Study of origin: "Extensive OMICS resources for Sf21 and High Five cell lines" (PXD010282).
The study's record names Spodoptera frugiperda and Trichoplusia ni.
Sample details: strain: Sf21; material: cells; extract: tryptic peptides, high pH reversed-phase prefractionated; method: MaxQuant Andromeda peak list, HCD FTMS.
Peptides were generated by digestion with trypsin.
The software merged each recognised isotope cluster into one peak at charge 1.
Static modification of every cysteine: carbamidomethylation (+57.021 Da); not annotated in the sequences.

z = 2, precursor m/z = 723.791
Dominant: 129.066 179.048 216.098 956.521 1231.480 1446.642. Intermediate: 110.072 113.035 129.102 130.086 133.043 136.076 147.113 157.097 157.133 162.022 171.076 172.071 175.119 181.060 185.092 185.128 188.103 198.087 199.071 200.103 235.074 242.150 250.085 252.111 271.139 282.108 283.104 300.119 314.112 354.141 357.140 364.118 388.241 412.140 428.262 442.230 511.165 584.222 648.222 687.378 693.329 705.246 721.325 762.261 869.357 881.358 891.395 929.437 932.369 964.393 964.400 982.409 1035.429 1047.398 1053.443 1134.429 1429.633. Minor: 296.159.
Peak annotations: 179.048 [y1+] | 250.085 [y2+] | 511.165 [y4+] | 648.222 [y5+] | 705.246 [y6+] | 762.261 [y7+] | 932.369 [y9+] | 1047.398 [y10+] | 1134.429 [y11+] | 1231.480 [y12+] | 216.098 [b2+] | 198.087 [b2-H2O+] | 199.071 [b2-NH3+] | 188.103 [a2+] | 252.111 [int(GGH)] | 282.108 [int(PSD-H2O)] | 300.119 [int(PSD)] | 357.140 [int(PSDG)] | 412.140 [int(GGHC)] | 110.072 [imm(H)] | 133.043 [imm(C(cam))]
ID: TNPSDGLGGHCTAC [very strong, 99%]
Mods: only the fixed ones
Elemental formula: C55H87N19O23S2
Calculated monoisotopic mass: 1445.5664 Da
Intensity explained: 42%
Cleavages seen: 10 of 13
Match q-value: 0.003
Precursor neutral mass: 1445.567 Da
Order taken from the database: T1-N2, G6-L7, C11-T12